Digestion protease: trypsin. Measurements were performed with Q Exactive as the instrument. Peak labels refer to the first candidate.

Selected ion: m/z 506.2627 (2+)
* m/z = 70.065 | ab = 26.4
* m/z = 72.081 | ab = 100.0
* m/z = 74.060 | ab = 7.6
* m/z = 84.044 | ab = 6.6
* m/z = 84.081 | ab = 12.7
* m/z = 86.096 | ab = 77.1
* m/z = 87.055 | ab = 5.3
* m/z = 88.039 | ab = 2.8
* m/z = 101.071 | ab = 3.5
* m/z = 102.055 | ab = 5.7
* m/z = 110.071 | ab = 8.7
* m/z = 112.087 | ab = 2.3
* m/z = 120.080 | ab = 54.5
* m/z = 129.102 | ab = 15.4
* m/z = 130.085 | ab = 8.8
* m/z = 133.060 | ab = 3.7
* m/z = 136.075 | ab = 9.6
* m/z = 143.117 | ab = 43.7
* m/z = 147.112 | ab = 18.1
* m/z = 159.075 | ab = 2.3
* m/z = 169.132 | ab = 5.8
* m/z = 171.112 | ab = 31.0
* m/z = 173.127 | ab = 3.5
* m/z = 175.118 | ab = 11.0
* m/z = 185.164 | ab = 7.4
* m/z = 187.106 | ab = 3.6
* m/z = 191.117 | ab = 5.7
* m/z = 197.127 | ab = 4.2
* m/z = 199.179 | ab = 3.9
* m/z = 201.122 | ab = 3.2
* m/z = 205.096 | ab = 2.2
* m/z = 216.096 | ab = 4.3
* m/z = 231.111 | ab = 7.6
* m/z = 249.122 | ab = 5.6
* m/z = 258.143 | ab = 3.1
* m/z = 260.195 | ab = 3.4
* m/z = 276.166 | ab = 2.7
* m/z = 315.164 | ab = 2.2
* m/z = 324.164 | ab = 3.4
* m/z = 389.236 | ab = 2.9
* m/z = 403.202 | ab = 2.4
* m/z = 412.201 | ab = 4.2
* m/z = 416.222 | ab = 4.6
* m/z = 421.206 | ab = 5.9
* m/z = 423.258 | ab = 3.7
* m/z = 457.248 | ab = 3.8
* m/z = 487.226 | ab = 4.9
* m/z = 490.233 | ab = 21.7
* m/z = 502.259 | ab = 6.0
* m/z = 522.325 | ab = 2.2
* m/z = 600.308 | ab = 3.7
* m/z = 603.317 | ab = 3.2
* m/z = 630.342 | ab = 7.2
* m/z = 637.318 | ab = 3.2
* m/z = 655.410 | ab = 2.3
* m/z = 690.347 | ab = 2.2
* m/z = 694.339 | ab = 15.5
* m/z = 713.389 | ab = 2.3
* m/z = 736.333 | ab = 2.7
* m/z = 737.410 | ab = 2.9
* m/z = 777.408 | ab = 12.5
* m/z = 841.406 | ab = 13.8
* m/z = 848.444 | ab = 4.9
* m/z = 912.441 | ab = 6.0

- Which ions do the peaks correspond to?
  - y1 +K, 147.112
- y3 +LE, 389.236
- y5 +TM[Oxidation], 637.318
- y6 +G, 694.339
- y7 +F, 841.406
- y7²⁺, 421.206
- y8 +A, 912.441
- b2 +VA, 171.112
- y1-H2O, 129.102
- y1-NH3, 130.085
- y2-H2O, 258.143
- y6-CH4SO, 630.342
- y7-CH4SO, 777.408
- y7-H2O²⁺, 412.201
- y8-CH4SO, 848.444
- a2, 143.117
- internal GT, 159.075
- internal FG, 205.096
- imm(V), 72.081
- imm(T), 74.060
- imm(E-H2O), 84.044
- imm(K-NH3), 84.081
- imm(L/I), 86.096
- imm(E), 102.055
- imm(F), 120.080

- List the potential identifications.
  VAFGTM[Oxidation]LEK
Assignment confidence: very strong, 99%

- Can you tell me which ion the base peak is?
  What appears at m/z 72.081 is imm(V), namely the immonium ion of valine.

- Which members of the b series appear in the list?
  b2.